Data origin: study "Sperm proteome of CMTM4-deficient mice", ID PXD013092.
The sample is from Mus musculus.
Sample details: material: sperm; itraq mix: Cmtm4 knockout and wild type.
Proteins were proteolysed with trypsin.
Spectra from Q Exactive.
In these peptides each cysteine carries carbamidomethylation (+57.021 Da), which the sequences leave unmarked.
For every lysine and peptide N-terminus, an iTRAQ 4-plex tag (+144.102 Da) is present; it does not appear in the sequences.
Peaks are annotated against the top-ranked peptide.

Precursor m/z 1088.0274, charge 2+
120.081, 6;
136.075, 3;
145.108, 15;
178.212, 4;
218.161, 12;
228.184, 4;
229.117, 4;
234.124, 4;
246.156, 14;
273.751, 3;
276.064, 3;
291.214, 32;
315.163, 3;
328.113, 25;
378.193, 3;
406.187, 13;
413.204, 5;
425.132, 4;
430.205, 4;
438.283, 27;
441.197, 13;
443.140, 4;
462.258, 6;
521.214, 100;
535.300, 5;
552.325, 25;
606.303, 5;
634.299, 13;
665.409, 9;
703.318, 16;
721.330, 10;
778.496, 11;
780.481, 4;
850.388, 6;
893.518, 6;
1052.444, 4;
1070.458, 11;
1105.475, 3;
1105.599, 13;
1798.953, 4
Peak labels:
* 291.214 = y1
* 438.283 = y2
* 552.325 = y3
* 665.409 = y4
* 778.496 = y5
* 893.518 = y6
* 1105.599 = y8
* 246.156 = b1
* 406.187 = b2
* 521.214 = b3
* 634.299 = b4
* 721.330 = b5
* 1070.458 = b8
* 535.300 = y3-NH3
* 703.318 = b5-H2O
* 850.388 = b6-H2O
* 1052.444 = b8-H2O
* 218.161 = a1
* 378.193 = a2
* 606.303 = a4
* 229.117 = internal DI
* 276.064 = internal CD
* 328.113 = internal DPD
* 441.197 = internal PDDL
* 443.140 = internal DPDD
* 120.081 = imm(F)
* 145.108 = cleaved tag
Rank 1: TCDISFSDPDDLLNFK [confident]
Chemical formula: C90[13C]6H147N21[15N]2O32S
Theoretical neutral mass: 2174.0445 Da
Share of listed intensity explained: 89%
Bonds covered: 12 of 15
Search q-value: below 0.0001